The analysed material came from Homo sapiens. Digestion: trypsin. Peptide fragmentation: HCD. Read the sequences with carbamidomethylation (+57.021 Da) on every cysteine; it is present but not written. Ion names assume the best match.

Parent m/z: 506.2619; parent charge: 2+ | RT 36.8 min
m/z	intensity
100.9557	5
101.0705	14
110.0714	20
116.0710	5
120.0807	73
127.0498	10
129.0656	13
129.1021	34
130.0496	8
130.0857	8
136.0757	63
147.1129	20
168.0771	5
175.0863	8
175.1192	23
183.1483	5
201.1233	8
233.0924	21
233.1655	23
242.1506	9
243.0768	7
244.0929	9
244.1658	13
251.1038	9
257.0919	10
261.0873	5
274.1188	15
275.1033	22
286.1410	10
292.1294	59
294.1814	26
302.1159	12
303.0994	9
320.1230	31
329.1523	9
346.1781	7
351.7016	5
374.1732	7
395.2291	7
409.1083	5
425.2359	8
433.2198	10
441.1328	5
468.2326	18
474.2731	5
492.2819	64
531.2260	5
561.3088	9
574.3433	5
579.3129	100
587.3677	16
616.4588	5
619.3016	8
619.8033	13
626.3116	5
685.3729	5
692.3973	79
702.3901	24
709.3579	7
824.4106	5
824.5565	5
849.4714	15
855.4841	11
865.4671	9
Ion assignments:
579.3129  y5+
692.3973  y6+
120.0807  immonium F
492.2819  y4+
136.0757  immonium Y
292.1294  a2+
129.1021  y1-H2O+
320.1230  b2+
294.1814  y2+
147.1129  y1+
129.0656  a1+
302.1159  b2-H2O+
286.1410  internal SPT
303.0994  b2-NH3+
561.3088  y5-H2O+
201.1233  internal LS
130.0857  y1-NH3+
395.2291  y3+
346.1781  internal PTF
474.2731  y4-H2O+
Peptide: (+42.01)-NYLSPTFK, confident, 99%
Mods: acetylation on the N-terminus; Calculated monoisotopic mass: 1010.5073 Da; Mass error: +1.9 ppm; Intensity explained: 59%; Cleavages seen: 6 of 7; Observed mass: 1010.509 Da